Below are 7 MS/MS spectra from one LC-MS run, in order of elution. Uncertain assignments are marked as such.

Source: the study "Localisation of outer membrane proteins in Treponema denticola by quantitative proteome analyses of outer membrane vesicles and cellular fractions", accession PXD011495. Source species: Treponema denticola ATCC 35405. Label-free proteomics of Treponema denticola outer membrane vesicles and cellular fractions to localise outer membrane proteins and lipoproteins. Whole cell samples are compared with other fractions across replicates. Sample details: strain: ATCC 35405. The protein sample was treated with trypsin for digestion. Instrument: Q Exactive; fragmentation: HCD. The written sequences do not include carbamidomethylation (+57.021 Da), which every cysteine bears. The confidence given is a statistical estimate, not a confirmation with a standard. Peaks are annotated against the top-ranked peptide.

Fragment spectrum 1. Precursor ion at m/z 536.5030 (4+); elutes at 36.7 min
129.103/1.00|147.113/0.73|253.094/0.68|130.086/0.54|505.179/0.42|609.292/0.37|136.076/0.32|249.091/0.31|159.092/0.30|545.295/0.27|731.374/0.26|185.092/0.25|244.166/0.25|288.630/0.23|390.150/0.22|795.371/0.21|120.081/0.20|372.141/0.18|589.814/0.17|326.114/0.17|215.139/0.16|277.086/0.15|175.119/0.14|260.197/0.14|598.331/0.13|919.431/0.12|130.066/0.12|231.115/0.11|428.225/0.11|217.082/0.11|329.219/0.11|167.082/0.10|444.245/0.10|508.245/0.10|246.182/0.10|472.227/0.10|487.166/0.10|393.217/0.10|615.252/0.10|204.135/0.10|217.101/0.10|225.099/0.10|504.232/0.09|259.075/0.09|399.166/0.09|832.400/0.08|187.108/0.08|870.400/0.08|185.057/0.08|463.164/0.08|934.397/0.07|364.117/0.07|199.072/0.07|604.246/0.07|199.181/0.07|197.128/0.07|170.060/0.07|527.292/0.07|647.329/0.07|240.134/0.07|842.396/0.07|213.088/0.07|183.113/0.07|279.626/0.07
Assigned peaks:
y1 147.113
y2 260.197
y10^2 589.814
y11^2 647.329
b2 253.094
b3 390.150
b4 505.179
b5 604.246
y1-H2O 129.103
y1-NH3 130.086
y4-NH3 444.245
y5-NH3 545.295
b3-H2O 372.141
b4-H2O 487.166
a2 225.099
immonium F 120.081
Best match: DHHDVSGTDSPFRETSNIK picked at isotope +1
Assignment confidence: 90%
Not ruled out: none found
PTMs: none | Cleavages seen: 8 of 18 | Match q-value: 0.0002 | Neutral mass: 2141.983 Da (M+1 peak)

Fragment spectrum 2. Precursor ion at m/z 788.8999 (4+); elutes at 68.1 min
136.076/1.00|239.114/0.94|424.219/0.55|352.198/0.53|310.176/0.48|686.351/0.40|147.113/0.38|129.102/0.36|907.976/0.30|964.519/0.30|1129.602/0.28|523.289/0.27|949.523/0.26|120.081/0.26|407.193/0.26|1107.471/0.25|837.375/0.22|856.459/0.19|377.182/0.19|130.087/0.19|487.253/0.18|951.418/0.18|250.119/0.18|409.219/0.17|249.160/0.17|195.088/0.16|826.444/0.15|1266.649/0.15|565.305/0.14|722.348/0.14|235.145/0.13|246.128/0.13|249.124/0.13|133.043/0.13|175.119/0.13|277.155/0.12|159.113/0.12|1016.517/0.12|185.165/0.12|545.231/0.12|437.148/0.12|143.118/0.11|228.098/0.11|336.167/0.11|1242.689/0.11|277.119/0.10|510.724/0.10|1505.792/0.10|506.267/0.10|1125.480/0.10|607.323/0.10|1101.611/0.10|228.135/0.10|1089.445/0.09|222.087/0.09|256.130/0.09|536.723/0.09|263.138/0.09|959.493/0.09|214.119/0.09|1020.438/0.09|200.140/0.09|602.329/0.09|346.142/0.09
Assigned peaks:
y1 147.113
y2 310.176
y3 424.219
y4 523.289
y5 686.351
y7 856.459
y14^2 826.444
y15^2 907.976
y16^2 964.519
b2 239.114
b3 352.198
b4 409.219
b6 607.323
b7 722.348
b8 837.375
b9 951.418
b11 1125.480
y1-H2O 129.102
y1-NH3 130.087
y3-NH3 407.193
b10-H2O 1020.438
b10-H2O^2 510.724
b11-H2O 1107.471
int. VN 214.119
int. YV-CO 235.145
int. IY-CO 249.160
int. GPT 256.130
int. YV 263.138
int. IY 277.155
int. YVN 377.182
immonium Y 136.076
Best match: THIGPTDDNSSVIYLRPETAQGIYVNYK picked at isotope +1
Assignment confidence: 99%
Not ruled out: none found
PTMs: none | Cleavages seen: 17 of 27 | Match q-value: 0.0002 | Neutral mass: 3151.570 Da (M+1 peak)

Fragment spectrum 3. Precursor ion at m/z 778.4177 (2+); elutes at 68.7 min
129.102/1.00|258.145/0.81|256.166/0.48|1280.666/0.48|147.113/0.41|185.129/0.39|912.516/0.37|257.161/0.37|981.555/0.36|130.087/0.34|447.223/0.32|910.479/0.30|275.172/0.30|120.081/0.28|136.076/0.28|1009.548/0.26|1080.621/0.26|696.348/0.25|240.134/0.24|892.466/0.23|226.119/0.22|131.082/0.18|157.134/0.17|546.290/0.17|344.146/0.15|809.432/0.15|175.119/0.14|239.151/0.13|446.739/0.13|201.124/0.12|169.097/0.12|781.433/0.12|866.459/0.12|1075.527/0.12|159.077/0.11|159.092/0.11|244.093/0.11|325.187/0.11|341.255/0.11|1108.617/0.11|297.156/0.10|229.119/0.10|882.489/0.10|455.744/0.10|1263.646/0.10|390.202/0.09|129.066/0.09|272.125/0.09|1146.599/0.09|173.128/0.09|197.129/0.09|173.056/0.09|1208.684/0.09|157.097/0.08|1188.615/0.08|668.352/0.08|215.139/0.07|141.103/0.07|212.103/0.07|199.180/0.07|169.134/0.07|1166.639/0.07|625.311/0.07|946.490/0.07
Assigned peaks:
y1 147.113
y2 275.172
y3 390.202
y4 447.223
y5 546.290
b5 625.311
b6 696.348
b7 809.432
b8 910.479
b8^2 455.744
b9 1009.548
b10 1108.617
b12 1280.666
y1-H2O 129.102
y1-NH3 130.087
y2-H2O 257.161
y2-NH3 258.145
y9-H2O 912.516
b8-H2O 892.466
b8-H2O^2 446.739
b12-NH3 1263.646
a6 668.352
a7 781.433
a8 882.489
a9 981.555
a10 1080.621
int. SA-CO 131.082
int. VG 157.097
int. AL-CO 157.134
int. SA 159.077
int. GD 173.056
int. TV-CO 173.128
int. AL 185.129
int. LT-H2O 197.129
int. TV 201.124
int. LT 215.139
int. DQ 244.093
int. VVG 256.166
int. VGD 272.125
immonium F 120.081
Best match: RFSFSALTVVGDQK picked at isotope +1
Assignment confidence: 99%
Not ruled out: none found
PTMs: none | Cleavages seen: 9 of 13 | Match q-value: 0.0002 | Neutral mass: 1554.821 Da (M+1 peak)

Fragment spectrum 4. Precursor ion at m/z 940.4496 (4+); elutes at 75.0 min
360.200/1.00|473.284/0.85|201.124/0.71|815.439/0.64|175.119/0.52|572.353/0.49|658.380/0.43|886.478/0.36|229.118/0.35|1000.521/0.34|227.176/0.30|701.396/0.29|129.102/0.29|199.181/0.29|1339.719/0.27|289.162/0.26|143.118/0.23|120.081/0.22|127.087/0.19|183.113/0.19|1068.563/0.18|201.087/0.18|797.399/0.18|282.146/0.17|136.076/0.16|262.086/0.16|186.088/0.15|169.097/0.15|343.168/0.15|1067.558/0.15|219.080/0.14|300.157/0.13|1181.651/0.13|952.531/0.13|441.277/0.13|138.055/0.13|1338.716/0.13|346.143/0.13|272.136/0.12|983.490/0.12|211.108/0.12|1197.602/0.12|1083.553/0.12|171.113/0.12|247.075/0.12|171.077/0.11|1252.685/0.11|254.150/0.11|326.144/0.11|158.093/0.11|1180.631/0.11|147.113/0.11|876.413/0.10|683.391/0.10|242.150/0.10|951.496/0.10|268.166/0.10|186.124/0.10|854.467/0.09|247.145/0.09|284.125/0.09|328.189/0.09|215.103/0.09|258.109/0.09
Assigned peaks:
y1 175.119
y2 289.162
y3 360.200
y4 473.284
y5 572.353
y6 701.396
y7 815.439
y8 886.478
y9 1000.521
b2 229.118
b3 300.157
b8 876.413
b14^2 797.399
b17^2 983.490
y1-NH3 158.093
y2-NH3 272.136
y6-H2O 683.391
y10-CH4SO 1083.553
y11-CH4SO 1197.602
b2-H2O 211.108
b3-H2O 282.146
a2 201.124
int. VA-CO 143.118
int. VA 171.113
int. QG 186.088
int. GK 186.124
int. AE 201.087
int. VD 215.103
int. DM-CO 219.080
int. IQ 242.150
int. DM 247.075
int. FV 247.145
int. AEG 258.109
int. NM(+15.99) 262.086
int. VDM 346.143
immonium F 120.081
Best match: EVAEGKFDKEFVVDMIQGGAGTSTNM(+15.99)NANEVIANR picked at isotope +1
Assignment confidence: 40%
Not ruled out: EVAEGKFDKEFVVDMIQGGAGTSTN(+0.98)M(+15.99)NANEVIANR 30%; EVAEGKFDKEFVVDM(+15.99)IQGGAGTSTNMNANEVIANR picked at isotope +1 10%
Neutral mass: 3757.769 Da (M+1 peak)

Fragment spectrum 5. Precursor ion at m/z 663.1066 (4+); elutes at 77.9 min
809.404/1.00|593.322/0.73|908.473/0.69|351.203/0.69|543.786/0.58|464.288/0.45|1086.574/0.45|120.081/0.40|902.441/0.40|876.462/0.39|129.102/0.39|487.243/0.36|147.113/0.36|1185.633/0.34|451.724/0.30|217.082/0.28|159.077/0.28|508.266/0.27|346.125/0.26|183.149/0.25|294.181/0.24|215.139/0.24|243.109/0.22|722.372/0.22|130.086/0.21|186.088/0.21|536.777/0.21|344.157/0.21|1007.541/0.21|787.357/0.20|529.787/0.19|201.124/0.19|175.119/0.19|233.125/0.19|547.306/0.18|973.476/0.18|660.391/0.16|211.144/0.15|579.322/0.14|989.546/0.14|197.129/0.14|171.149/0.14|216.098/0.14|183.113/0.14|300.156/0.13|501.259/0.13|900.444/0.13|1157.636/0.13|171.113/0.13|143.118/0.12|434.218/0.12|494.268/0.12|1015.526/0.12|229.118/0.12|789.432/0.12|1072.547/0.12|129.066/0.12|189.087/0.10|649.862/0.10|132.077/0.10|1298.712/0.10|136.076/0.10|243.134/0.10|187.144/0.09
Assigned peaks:
y1 147.113
y2 294.181
y3 351.203
y4 464.288
y6 722.372
y7 809.404
y8 908.473
y9 1007.541
b7 902.441
b7^2 451.724
b8 1015.526
b8^2 508.266
b9^2 543.786
b10 1185.633
b11 1298.712
b11^2 649.862
y1-H2O 129.102
y1-NH3 130.086
a10 1157.636
int. AV-CO 143.118
int. TG 159.077
int. AV 171.113
int. GQ 186.088
int. LT-CO 187.144
int. SE-CO 189.087
int. LT-H2O 197.129
int. DI-CO 201.124
int. LT 215.139
int. TGG 216.098
int. SE 217.082
int. DI 229.118
int. GGQ 243.109
int. LE 243.134
int. DIA 300.156
int. TGGQ 344.157
int. SEE 346.125
immonium F 120.081
Best match: RKEMLEDIAVLTGGQVVSEELGFK picked at isotope +1
Assignment confidence: 99%
Not ruled out: none found
PTMs: none | Cleavages seen: 13 of 23 | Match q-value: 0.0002 | Neutral mass: 2648.397 Da (M+1 peak)

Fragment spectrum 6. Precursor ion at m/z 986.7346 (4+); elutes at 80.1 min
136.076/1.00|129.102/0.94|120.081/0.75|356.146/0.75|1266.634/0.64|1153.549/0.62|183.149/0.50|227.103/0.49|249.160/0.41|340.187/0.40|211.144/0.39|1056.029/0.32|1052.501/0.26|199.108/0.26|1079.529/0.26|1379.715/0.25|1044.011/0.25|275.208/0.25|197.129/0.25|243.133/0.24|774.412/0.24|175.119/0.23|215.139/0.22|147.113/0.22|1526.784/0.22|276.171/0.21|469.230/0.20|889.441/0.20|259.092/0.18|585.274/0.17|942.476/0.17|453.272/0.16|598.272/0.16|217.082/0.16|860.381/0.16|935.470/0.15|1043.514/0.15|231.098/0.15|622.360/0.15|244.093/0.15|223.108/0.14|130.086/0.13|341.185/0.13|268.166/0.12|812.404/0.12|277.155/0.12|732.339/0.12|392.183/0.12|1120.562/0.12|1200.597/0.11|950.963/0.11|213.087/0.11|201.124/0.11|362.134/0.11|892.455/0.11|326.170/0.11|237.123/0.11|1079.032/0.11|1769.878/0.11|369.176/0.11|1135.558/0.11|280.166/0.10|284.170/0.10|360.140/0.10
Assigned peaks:
y1 147.113
y2 275.208
y5 622.360
y16^2 935.470
y18^2 1043.514
y19^2 1079.032
y20^2 1135.558
b2 277.155
b3 392.183
b7 860.381
y1-H2O 129.102
y1-NH3 130.086
b9-H2O 1052.501
a2 249.160
int. PIE 340.187
int. TEE 360.140
int. PIEL 453.272
immonium F 120.081
immonium Y 136.076
y18^2 M+1 1044.011
y19^2 M+1 1079.529
Best match: LYDTYGFPIELTEELASESGLTVNREEFDEAFKK picked at isotope +3
Assignment confidence: 90%
Not ruled out: none found
PTMs: none | Cleavages seen: 10 of 33 | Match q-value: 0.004 | Neutral mass: 3942.909 Da (M+3 peak)

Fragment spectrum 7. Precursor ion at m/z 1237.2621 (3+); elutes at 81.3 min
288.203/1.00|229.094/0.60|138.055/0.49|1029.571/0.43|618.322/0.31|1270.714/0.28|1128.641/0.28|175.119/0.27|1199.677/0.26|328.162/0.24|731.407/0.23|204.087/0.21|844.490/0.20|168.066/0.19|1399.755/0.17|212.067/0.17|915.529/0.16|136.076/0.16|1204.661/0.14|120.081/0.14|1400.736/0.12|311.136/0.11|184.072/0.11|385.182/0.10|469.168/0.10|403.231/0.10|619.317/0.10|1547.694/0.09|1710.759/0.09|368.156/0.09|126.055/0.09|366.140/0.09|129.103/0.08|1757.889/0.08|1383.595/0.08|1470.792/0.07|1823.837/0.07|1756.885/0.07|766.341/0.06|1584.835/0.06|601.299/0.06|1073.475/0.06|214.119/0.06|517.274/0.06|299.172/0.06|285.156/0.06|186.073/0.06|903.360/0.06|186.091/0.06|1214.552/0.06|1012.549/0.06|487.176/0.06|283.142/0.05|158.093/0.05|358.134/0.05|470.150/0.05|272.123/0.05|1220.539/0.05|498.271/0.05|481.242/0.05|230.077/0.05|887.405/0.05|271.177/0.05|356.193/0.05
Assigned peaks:
y1 175.119
y2 288.203
y3 403.231
y4 517.274
y5 618.322
y6 731.407
y7 844.490
y8 915.529
y9 1029.571
y10 1128.641
y11 1199.677
y12 1270.714
y13 1399.755
y14 1470.792
y15 1584.835
y17 1756.885
b2 229.094
b3 328.162
b4 385.182
b5 498.271
b14 1547.694
b15 1710.759
b16 1823.837
y1-NH3 158.093
y2-NH3 271.177
y5-NH3 601.299
y9-NH3 1012.549
b2-NH3 212.067
b3-NH3 311.136
b4-NH3 368.156
b5-NH3 481.242
b13-NH3 1383.595
int. NV 214.119
int. DN 230.077
int. AEA 272.123
int. AVN 285.156
int. NAL 299.172
int. AAVN 356.193
int. GDNA 358.134
immonium F 120.081
immonium Y 136.076
y17 M+1 1757.889
Best match: NNVGLFDVSHMGEFYIEGDNAEAAVNALITNDIR picked at isotope +1
Assignment confidence: 99%
Not ruled out: none found
PTMs: none | Cleavages seen: 23 of 33 | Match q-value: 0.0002 | Neutral mass: 3708.764 Da (M+1 peak)